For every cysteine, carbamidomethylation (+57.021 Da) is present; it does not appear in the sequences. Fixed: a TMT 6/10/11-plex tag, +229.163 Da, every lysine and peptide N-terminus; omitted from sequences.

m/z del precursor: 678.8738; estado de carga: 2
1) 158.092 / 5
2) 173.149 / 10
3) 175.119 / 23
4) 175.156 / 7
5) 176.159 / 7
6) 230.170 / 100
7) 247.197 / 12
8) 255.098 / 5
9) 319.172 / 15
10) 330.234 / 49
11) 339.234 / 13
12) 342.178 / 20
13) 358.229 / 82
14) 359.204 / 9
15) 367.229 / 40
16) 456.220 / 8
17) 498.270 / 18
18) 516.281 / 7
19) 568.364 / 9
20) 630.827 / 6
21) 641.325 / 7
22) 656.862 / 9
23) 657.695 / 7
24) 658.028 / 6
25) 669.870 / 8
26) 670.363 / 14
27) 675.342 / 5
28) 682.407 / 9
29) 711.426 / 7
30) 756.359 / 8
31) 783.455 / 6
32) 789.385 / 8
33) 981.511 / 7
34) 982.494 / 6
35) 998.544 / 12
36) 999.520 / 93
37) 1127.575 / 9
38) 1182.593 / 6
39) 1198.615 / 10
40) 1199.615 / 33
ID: QPLNTTNPSR
How sure: 99%
Next best: none close
Modified residues: only the fixed ones
Calculated mass: 1355.7360 Da
Error: -2.2 ppm
Explained intensity: 67%
Backbone bonds with an ion: 6 of 9
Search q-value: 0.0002
From protein: Microtubule-associated protein 1S (Map1s, Q8C052)
Residues: 767-776
Order not shown by the fragments: P2-L3, T6-N7, P8-S9
Fragment matches: 158.09 [y1-17] | 175.12 [y1] | 230.17 [tag ion] | 330.23 [a1] | 342.18 [y3-17] | 358.23 [b1] | 359.20 [y3] | 456.22 [y4-17] | 568.36 [b3] | 641.33 [internal PLNTTN] | 669.87 [precursor-18^2] | 670.36 [precursor-17^2] | 675.34 [y6] | 682.41 [b4] | 783.46 [b5] | 789.39 [y7] | 981.51 [b7-17] | 982.49 [y9-17] | 998.54 [b7] | 999.52 [y9]

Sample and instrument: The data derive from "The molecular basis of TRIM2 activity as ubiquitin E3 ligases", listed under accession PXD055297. The study's record names Homo sapiens and Mus musculus. Sample conditions: method: TMT isobaric labelling, high pH reversed-phase fractionation, nanoLC-MS/MS DDA; fraction: fraction 7. Peptides were generated by digestion with trypsin. Method used for fragmentation: HCD.